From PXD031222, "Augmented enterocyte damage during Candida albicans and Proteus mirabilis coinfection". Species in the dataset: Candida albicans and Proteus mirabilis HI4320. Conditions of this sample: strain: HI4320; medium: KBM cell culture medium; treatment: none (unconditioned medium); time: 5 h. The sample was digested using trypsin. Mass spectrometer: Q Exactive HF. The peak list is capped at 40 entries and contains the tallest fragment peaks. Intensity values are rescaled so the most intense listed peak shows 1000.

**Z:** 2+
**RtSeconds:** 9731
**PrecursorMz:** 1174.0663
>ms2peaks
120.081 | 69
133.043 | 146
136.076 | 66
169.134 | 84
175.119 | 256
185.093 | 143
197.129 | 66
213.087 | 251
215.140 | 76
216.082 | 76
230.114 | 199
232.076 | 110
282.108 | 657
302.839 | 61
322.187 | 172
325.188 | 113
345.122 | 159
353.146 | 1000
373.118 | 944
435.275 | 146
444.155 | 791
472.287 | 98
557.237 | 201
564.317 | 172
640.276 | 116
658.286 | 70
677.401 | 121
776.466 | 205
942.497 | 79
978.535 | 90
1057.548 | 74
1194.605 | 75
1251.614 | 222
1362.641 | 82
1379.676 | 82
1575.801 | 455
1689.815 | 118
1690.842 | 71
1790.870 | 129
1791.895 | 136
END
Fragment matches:
y1+	175.119
y2+	322.187
y3+	435.275
y4+	564.317
y5+	677.401
y6+	776.466
y8+	978.535
y10+	1194.605
y11+	1251.614
y12+	1379.676
y14+	1575.801
y15+	1689.815
y16+	1790.870
b2+	213.087
b3+	373.118
b4+	444.155
b5+	557.237
b6+	658.286
y12-NH3+	1362.641
b6-H2O+	640.276
a2+	185.093
a3+	345.122
internal PV-CO	169.134
internal PV	197.129
internal IT	215.140
internal AC(+57.02)	232.076
internal PVQ	325.188
imm(F)	120.081
imm(C(cam))	133.043
Plausible peptides:
- (+26.02)-DAC(+57.02)AITNPVQGSESDVIEIFR | 0.90
Monoisotopic mass: 2346.1162 Da
Error: +0.8 ppm
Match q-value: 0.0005
Organism: Proteus mirabilis
Measured neutral mass: 2346.118 Da